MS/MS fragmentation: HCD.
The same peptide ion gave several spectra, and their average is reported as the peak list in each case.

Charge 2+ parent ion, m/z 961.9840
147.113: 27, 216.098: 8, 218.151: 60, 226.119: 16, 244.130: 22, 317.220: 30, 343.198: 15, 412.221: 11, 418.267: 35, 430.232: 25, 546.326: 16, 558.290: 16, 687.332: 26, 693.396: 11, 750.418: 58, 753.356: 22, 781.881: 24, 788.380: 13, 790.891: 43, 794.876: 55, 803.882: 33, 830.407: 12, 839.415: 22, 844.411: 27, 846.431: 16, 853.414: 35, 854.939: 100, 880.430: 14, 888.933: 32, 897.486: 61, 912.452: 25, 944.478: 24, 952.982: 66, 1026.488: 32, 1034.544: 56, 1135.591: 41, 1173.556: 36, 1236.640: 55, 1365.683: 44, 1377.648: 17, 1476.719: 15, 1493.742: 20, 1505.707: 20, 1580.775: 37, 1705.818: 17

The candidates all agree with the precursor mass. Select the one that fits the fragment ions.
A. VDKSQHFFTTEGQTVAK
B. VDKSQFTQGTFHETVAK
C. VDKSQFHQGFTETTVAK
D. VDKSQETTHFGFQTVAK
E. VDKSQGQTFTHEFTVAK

D - VDKSQETTHFGFQTVAK. b and y ions with a match: 21 for A, 19 for B, 19 for C, 31 for D and 20 for E.

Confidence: high
Fragment matches:
147.113	y1
218.151	y2
317.220	y3
418.267	y4
546.326	y5
693.396	y6
750.418	y7
897.486	y8
1034.544	y9
1135.591	y10
1236.640	y11
1365.683	y12
1493.742	y13
1580.775	y14
790.891	y14(2+)
854.939	y15(2+)
912.452	y16(2+)
343.198	b3
430.232	b4
558.290	b5
687.332	b6
788.380	b7
1026.488	b9
1173.556	b10
1377.648	b12
1505.707	b13
753.356	b13(2+)
803.882	b14(2+)
1705.818	b15
853.414	b15(2+)
888.933	b16(2+)
1476.719	y13-17
781.881	y14-18(2+)
846.431	y15-17(2+)
412.221	b4-18
794.876	b14-18(2+)
844.411	b15-18(2+)
952.982	p-18(2+)
216.098	int. SQ
244.130	int. DK